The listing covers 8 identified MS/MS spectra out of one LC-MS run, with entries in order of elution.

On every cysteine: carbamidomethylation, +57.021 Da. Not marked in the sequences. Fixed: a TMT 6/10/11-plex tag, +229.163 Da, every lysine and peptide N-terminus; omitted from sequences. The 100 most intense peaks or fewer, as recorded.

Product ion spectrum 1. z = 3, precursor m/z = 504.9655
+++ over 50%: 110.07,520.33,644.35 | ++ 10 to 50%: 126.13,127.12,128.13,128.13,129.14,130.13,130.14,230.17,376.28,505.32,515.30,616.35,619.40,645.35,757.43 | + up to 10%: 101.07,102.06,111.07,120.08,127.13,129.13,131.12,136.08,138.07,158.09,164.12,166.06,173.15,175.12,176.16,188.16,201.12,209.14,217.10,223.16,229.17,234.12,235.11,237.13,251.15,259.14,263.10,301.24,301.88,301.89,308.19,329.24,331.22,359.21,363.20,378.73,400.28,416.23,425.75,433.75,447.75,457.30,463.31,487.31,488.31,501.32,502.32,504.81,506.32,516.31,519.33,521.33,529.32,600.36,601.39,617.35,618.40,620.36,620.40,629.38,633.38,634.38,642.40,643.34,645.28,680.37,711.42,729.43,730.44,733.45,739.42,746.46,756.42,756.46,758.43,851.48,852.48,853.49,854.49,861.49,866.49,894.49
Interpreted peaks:
102.06 → imm(E)
110.07 → imm(H)
111.07 → imm(H) isotope
126.13 → tag reporter
127.12 → tag reporter
127.13 → tag reporter
128.13 → tag reporter
128.13 → tag reporter
129.13 → tag reporter
129.14 → tag reporter
130.13 → tag reporter
130.14 → tag reporter
209.14 → internal HV-CO
223.16 → y2-H2O^2+
230.17 → cleaved tag
237.13 → internal HV
251.15 → internal LH
331.22 → a1
359.21 → b1
376.28 → y1
378.73 → y5^2+
416.23 → b2
447.75 → b6^2+
463.31 → y2
487.31 → a3
488.31 → a3 isotope
502.32 → y3-H2O
515.30 → b3
516.31 → b3 isotope
520.33 → y3
521.33 → y3 isotope
601.39 → y4-H2O
616.35 → a4
617.35 → a4 isotope
619.40 → y4
620.40 → y4 isotope
644.35 → b4
645.35 → b4 isotope
729.43 → a5
730.44 → a5 isotope
739.42 → b5-H2O
756.46 → y5
757.43 → b5
758.43 → b5 isotope
866.49 → a6
894.49 → b6
Peptide: EGVELHVGSK
Posterior probability: 99%
Lower-ranked matches: none
PTMs: only the fixed ones
Mass error: +2.2 ppm
Protein match: Obscurin (Obscn, A2AAJ9)
Order not shown by the fragments: none

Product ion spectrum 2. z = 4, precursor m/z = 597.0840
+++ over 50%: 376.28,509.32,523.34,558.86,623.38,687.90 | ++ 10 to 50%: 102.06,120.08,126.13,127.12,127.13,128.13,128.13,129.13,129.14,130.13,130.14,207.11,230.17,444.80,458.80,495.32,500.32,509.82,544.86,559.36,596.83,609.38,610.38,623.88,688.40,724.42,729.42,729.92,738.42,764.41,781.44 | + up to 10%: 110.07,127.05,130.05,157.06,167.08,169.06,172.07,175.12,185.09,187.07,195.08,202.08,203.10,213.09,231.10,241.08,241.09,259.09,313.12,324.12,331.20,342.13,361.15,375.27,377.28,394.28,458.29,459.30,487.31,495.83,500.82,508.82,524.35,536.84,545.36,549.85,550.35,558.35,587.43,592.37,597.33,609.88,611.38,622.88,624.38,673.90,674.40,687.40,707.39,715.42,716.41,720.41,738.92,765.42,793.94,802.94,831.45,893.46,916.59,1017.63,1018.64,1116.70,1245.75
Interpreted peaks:
102.06 → imm(E)
120.08 → imm(F)
126.13 → tag reporter
127.12 → tag reporter
127.13 → tag reporter
128.13 → tag reporter
128.13 → tag reporter
129.13 → tag reporter
129.14 → tag reporter
130.13 → tag reporter
130.14 → tag reporter
169.06 → internal EG-H2O
172.07 → internal GN
187.07 → internal EG
202.08 → internal NS
203.10 → internal ET-CO
213.09 → internal ET-H2O
230.17 → cleaved tag
231.10 → internal ET
241.08 → internal EE-H2O
259.09 → internal EE
376.28 → y1
377.28 → y1 isotope
394.28 → b3^2+
458.80 → b4^2+
459.30 → b4^2+ isotope
500.32 → b5-H2O^2+
500.82 → b5-H2O^2+ isotope
509.32 → b5^2+
509.82 → b5^2+ isotope
523.34 → y2
524.35 → y2 isotope
549.85 → b6-H2O^2+
550.35 → b6-H2O^2+ isotope
558.86 → b6^2+
559.36 → b6^2+ isotope
587.43 → b1
592.37 → y3-H2O
610.38 → y3
611.38 → y3 isotope
623.38 → b7^2+
623.88 → b7^2+ isotope
624.38 → b7^2+ 2nd isotope
687.90 → b8^2+
688.40 → b8^2+ isotope
707.39 → y4-NH3
724.42 → y4
729.42 → b9-H2O^2+
729.92 → b9-H2O^2+ isotope
738.42 → b9^2+
738.92 → b9^2+ isotope
764.41 → y5-NH3
765.42 → y5-NH3 isotope
781.44 → y5
793.94 → b10-H2O^2+
802.94 → b10^2+
831.45 → b11^2+
893.46 → y6-NH3
916.59 → b4
1017.63 → b5
1018.64 → b5 isotope
1116.70 → b6
1245.75 → b7
Peptide: KLSETVEETEGNSFK
Posterior probability: 99%
Lower-ranked matches: none
PTMs: only the fixed ones
Mass error: +1.1 ppm
Protein match: Titin (Ttn, A2ASS6)
Order not shown by the fragments: L2-S3

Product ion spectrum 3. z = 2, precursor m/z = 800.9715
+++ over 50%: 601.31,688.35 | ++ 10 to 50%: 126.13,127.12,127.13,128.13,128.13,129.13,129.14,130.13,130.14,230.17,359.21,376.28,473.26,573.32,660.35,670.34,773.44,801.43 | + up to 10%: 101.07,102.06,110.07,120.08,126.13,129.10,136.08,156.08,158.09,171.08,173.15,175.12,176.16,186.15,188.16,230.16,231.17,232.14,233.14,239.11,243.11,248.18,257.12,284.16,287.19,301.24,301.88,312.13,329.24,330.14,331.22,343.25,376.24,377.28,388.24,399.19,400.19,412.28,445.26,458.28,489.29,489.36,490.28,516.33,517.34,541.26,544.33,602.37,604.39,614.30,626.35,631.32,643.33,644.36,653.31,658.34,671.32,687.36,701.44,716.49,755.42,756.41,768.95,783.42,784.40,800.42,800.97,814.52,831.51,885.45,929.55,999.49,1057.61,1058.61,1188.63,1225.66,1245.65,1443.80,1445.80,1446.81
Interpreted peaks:
102.06 → imm(E)
126.13 → tag reporter
126.13 → tag reporter
127.12 → tag reporter
127.13 → tag reporter
128.13 → tag reporter
128.13 → tag reporter
129.13 → tag reporter
129.14 → tag reporter
130.13 → tag reporter
130.14 → tag reporter
230.17 → cleaved tag
231.17 → cleaved tag isotope
287.19 → b1
376.28 → y1
377.28 → y1 isotope
388.24 → b2
445.26 → b3
489.36 → y2
516.33 → a4
517.34 → a4 isotope
544.33 → b4
716.49 → y5
800.97 → precursor^2+
831.51 → y6
885.45 → b7
999.49 → b9
1057.61 → y8
1058.61 → y8 isotope
1225.66 → b11
Peptide: GTGVPEDGGLIK
Posterior probability: 90%
Lower-ranked matches: none
PTMs: only the fixed ones
Mass error: +2.9 ppm
Protein match: Inner nuclear membrane protein Man1 (Lemd3, Q9WU40)
Order not shown by the fragments: P5-E6

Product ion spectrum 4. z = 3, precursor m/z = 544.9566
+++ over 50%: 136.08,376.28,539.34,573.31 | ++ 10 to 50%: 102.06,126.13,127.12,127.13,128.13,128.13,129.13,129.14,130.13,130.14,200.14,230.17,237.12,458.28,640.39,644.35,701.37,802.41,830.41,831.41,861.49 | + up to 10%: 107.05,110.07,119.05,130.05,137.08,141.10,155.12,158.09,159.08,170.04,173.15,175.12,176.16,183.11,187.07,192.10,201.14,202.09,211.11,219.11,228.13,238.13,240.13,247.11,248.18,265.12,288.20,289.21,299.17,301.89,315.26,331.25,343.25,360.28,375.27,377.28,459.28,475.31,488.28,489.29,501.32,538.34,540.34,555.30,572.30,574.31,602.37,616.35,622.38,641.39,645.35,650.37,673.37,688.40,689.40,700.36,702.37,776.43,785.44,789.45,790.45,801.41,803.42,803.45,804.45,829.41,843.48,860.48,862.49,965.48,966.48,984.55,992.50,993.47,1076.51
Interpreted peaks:
102.06 → imm(E)
126.13 → tag reporter
127.12 → tag reporter
127.13 → tag reporter
128.13 → tag reporter
128.13 → tag reporter
129.13 → tag reporter
129.14 → tag reporter
130.13 → tag reporter
130.14 → tag reporter
136.08 → imm(Y)
137.08 → imm(Y) isotope
159.08 → internal DA-CO
187.07 → internal DA
230.17 → cleaved tag
237.12 → internal YT-CO
238.13 → internal YT-CO isotope
247.11 → internal YT-H2O
265.12 → internal YT
315.26 → a1
343.25 → b1
376.28 → y1
377.28 → y1 isotope
458.28 → b2
459.28 → b2 isotope
539.34 → y2
540.34 → y2 isotope
555.30 → b3-H2O
573.31 → b3
574.31 → b3 isotope
616.35 → a4
622.38 → y3-H2O
640.39 → y3
641.39 → y3 isotope
644.35 → b4
645.35 → b4 isotope
673.37 → a5
701.37 → b5
702.37 → b5 isotope
785.44 → y4-H2O
802.41 → a6
803.42 → a6 isotope
803.45 → y4
804.45 → y4 isotope
830.41 → b6
831.41 → b6 isotope
965.48 → a7
966.48 → a7 isotope
993.47 → b7
1076.51 → b8-H2O
Peptide: LDDAGEYTYK
Posterior probability: 99%
Lower-ranked matches: none
PTMs: only the fixed ones
Mass error: +1.9 ppm
Protein match: Titin (Ttn, A2ASS6)
Order not shown by the fragments: none

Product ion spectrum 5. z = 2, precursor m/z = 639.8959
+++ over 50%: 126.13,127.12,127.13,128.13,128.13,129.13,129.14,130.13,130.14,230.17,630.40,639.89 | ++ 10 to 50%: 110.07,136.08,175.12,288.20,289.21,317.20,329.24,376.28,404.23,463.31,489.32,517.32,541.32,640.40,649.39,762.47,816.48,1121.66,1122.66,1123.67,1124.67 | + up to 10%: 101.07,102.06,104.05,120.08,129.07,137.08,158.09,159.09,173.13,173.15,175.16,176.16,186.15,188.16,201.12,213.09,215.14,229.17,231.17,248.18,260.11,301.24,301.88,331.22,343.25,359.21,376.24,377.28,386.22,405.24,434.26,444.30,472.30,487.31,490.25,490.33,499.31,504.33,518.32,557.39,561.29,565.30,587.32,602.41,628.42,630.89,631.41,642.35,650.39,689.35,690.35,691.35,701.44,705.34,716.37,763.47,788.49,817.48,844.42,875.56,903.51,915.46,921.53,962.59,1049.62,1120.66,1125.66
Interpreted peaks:
126.13 → tag reporter
127.12 → tag reporter
127.13 → tag reporter
128.13 → tag reporter
128.13 → tag reporter
129.13 → tag reporter
129.14 → tag reporter
130.13 → tag reporter
130.14 → tag reporter
159.09 → imm(W)
230.17 → cleaved tag
231.17 → cleaved tag isotope
317.20 → b1
376.24 → a2
376.28 → y1
377.28 → y1 isotope
386.22 → b2-H2O
404.23 → b2
405.24 → b2 isotope
463.31 → y2
489.32 → a3
490.33 → a3 isotope
499.31 → b3-H2O
517.32 → b3
518.32 → b3 isotope
602.41 → a4
630.40 → b4
630.89 → precursor-H2O^2+
631.41 → b4 isotope
639.89 → precursor^2+
640.40 → precursor^2+ isotope
649.39 → y3
650.39 → y3 isotope
762.47 → y4
763.47 → y4 isotope
788.49 → a5
816.48 → b5
817.48 → b5 isotope
875.56 → y5
903.51 → b6
962.59 → y6
Peptide: SSILWSK
Posterior probability: 99%
Lower-ranked matches: none
PTMs: only the fixed ones
Mass error: +1.8 ppm
Protein match: Titin (Ttn, A2ASS6)
Order not shown by the fragments: none

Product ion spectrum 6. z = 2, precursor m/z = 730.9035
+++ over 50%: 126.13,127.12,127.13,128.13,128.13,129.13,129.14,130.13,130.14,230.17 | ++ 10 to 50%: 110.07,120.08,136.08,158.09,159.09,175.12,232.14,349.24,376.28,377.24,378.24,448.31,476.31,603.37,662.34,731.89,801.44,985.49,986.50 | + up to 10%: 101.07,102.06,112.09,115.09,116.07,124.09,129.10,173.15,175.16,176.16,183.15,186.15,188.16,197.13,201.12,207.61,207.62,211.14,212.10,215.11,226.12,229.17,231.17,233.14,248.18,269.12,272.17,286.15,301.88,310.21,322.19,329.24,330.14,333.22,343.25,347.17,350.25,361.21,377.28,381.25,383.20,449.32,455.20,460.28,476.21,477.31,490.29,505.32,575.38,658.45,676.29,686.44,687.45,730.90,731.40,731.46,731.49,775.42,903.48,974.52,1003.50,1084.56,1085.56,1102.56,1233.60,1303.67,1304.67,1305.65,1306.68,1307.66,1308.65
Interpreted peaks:
102.06 → imm(E)
112.09 → imm(R-NH3)
120.08 → imm(F)
126.13 → tag reporter
127.12 → tag reporter
127.13 → tag reporter
128.13 → tag reporter
128.13 → tag reporter
129.13 → tag reporter
129.14 → tag reporter
130.13 → tag reporter
130.14 → tag reporter
158.09 → y1-NH3
175.12 → y1
215.11 → y2-NH3
230.17 → cleaved tag
231.17 → cleaved tag isotope
232.14 → y2
233.14 → y2 isotope
310.21 → internal VPI
330.14 → y3-NH3
347.17 → y3
349.24 → a1
350.25 → a1 isotope
377.24 → b1
378.24 → b1 isotope
381.25 → internal PIVA
448.31 → a2
449.32 → a2 isotope
476.21 → y4
476.31 → b2
477.31 → b2 isotope
658.45 → a4
676.29 → y6
686.44 → b4
687.45 → b4 isotope
730.90 → precursor^2+
985.49 → y9
986.50 → y9 isotope
1084.56 → y10
1085.56 → y10 isotope
Peptide: FVPIVAEEDGR
Posterior probability: 99%
Lower-ranked matches: none
PTMs: only the fixed ones
Mass error: +3.5 ppm
Protein match: ATP-sensitive inward rectifier potassium channel 11 (Kcnj11, Q61743)
Order not shown by the fragments: P3-I4, A6-E7
Further peaks fit a co-eluting peptide: MVSDIAGAWQR, charge 2, m/z 731.89; its peaks: b2 460.28, b4 662.34, b5 775.42, y7 801.44, b7 903.48, b8 974.52, y9 1003.50, y10 1102.56

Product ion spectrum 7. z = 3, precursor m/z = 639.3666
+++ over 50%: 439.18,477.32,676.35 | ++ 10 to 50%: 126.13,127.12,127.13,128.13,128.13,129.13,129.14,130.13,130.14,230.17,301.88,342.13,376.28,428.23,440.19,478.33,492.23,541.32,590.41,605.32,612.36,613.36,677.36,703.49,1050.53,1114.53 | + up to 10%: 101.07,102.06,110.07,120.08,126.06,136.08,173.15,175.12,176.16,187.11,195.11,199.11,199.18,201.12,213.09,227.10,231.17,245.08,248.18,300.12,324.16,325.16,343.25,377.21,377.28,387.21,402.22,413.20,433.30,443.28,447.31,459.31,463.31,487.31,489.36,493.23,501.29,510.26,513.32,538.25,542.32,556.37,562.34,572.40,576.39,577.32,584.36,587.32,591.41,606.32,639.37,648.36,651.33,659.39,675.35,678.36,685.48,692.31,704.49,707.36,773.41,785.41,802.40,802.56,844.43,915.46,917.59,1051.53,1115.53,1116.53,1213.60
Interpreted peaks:
102.06 → imm(E)
126.13 → tag reporter
127.12 → tag reporter
127.13 → tag reporter
128.13 → tag reporter
128.13 → tag reporter
129.13 → tag reporter
129.14 → tag reporter
130.13 → tag reporter
130.14 → tag reporter
195.11 → internal PP
199.11 → internal PE-CO
227.10 → internal PE
230.17 → cleaved tag
231.17 → cleaved tag isotope
245.08 → internal ED
324.16 → internal PPE
325.16 → internal PPE isotope
342.13 → internal PED
376.28 → y1
377.21 → b1
377.28 → y1 isotope
428.23 → b2-CH4SO
439.18 → internal PPED
440.19 → internal PPED isotope
459.31 → y2-H2O
477.32 → y2
478.33 → y2 isotope
492.23 → b2
493.23 → b2 isotope
538.25 → internal PPEDV
541.32 → b3-CH4SO
542.32 → b3-CH4SO isotope
572.40 → y3-H2O
577.32 → a3
590.41 → y3
591.41 → y3 isotope
605.32 → b3
606.32 → b3 isotope
612.36 → y9-NH3^2+
648.36 → a4
651.33 → internal PPEDVL
676.35 → b4
677.36 → b4 isotope
678.36 → b4 2nd isotope
685.48 → y4-H2O
703.49 → y4
704.49 → y4 isotope
773.41 → b5
802.56 → y5
917.59 → y6
1050.53 → b8-CH4SO
1051.53 → b8-CH4SO isotope
1114.53 → b8
1115.53 → b8 isotope
1116.53 → b8 2nd isotope
1213.60 → b9
Peptide: M[Oxidation]DLAPPEDVLLTK
Posterior probability: 99%
Lower-ranked matches: none
PTMs: oxidation on M1
Mass error: +2.0 ppm
Protein match: Microtubule-associated protein 4 (Map4, P27546)
Order not shown by the fragments: P6-E7

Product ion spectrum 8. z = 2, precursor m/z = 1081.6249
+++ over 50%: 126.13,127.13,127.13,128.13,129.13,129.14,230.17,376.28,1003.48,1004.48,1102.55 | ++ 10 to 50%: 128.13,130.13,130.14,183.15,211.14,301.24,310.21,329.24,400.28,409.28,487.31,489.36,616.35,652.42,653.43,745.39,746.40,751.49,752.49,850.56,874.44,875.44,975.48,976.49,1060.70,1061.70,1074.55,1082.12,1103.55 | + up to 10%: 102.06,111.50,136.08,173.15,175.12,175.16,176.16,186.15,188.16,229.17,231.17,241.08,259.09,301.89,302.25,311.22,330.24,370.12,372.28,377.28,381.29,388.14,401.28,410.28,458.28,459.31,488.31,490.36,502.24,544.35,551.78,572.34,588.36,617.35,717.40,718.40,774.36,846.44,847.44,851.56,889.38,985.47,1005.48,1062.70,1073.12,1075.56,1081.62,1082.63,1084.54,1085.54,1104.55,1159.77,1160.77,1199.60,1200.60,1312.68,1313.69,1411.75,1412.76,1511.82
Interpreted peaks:
102.06 → imm(E)
126.13 → tag reporter
127.13 → tag reporter
127.13 → tag reporter
128.13 → tag reporter
128.13 → tag reporter
129.13 → tag reporter
129.14 → tag reporter
130.13 → tag reporter
130.14 → tag reporter
136.08 → imm(Y)
183.15 → internal PL-CO
211.14 → internal PL
230.17 → cleaved tag
231.17 → cleaved tag isotope
241.08 → internal EE-H2O
259.09 → internal EE
301.24 → a1
302.25 → a1 isotope
310.21 → internal VPL
311.22 → internal VPL isotope
329.24 → b1
330.24 → b1 isotope
370.12 → internal EEE-H2O
372.28 → a2
376.28 → y1
377.28 → y1 isotope
388.14 → internal EEE
400.28 → b2
401.28 → b2 isotope
409.28 → internal VPLV
410.28 → internal VPLV isotope
459.31 → a3
487.31 → b3
488.31 → b3 isotope
489.36 → y2
490.36 → y2 isotope
572.34 → internal PLVVY
588.36 → a4
616.35 → b4
617.35 → b4 isotope
652.42 → y3
653.43 → y3 isotope
717.40 → a5
718.40 → a5 isotope
745.39 → b5
746.40 → b5 isotope
751.49 → y4
752.49 → y4 isotope
846.44 → a6
847.44 → a6 isotope
850.56 → y5
851.56 → y5 isotope
874.44 → b6
875.44 → b6 isotope
975.48 → a7
976.49 → a7 isotope
985.47 → b7-H2O
1003.48 → b7
1004.48 → b7 isotope
1005.48 → b7 2nd isotope
1060.70 → y7
1061.70 → y7 isotope
1062.70 → y7 2nd isotope
1074.55 → a8
1075.56 → a8 isotope
1081.62 → precursor^2+
1084.54 → b8-H2O
1085.54 → b8-H2O isotope
1102.55 → b8
1103.55 → b8 isotope
1104.55 → b8 2nd isotope
1159.77 → y8
1160.77 → y8 isotope
1199.60 → b9
1200.60 → b9 isotope
1312.68 → b10
1313.69 → b10 isotope
1411.75 → b11
1412.76 → b11 isotope
Peptide: VASEEEEVPLVVYLK
Posterior probability: 99%
Lower-ranked matches: none
PTMs: only the fixed ones
Mass error: +3.0 ppm
Protein match: Synaptopodin (Synpo, Q8CC35)
Order not shown by the fragments: none

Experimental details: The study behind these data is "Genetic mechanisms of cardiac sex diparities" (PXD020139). The sample was prepared from Mus musculus. The study examines sex differences in mouse heart proteomes across the genetically diverse Collaborative Cross founder strains, in four core genotypes mice separating hormonal from chromosomal effects, and in embryonic day 9.5 hearts. Adult hearts were quantified with TMT 10-plex sets mixing sexes and strains or genotypes; embryonic hearts were analysed label-free. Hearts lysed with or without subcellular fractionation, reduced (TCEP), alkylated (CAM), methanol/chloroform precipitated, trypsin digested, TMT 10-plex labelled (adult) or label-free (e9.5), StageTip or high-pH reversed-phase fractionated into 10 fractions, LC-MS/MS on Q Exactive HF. Sample conditions: material: heart; mixed conditions: sexes and strains or genotypes in one TMT set; fraction: 3. The sample was digested using trypsin. For these measurements the instrument was Q Exactive HF and fragmentation was done by HCD.